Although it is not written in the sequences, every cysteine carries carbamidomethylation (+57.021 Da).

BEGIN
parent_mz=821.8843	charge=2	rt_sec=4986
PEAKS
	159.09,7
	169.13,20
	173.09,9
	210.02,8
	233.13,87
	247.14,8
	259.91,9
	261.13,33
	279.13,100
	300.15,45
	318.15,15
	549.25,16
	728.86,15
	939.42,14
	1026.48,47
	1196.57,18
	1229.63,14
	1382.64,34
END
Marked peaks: 549.25 = y5, 1026.48 = y9, 1196.57 = y11, 1382.64 = y13, 261.13 = b2, 318.15 = b3, 233.13 = a2, 300.15 = int(LGE)
Assignment: M(+15.99)LGEGLSNYLTDGEK
Probability: 0.90
Modifications: oxidation on M1
Elemental formula: C69H111N17O27S
Mass error: -0.9 ppm
Cleavages seen: 5 of 14
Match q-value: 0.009
Observed mass: 1641.754 Da

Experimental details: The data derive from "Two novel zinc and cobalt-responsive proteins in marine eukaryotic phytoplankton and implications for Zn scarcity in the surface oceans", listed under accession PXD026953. Recorded for this sample: organism: Thalassiosira pseudonana; strain: CCMP1335; material: whole cells; treatment: cobalt added (no zinc); time: log phase; medium: EDTA-buffered trace metal seawater medium. Cleavage enzyme: trypsin. Which instrument? Q Exactive.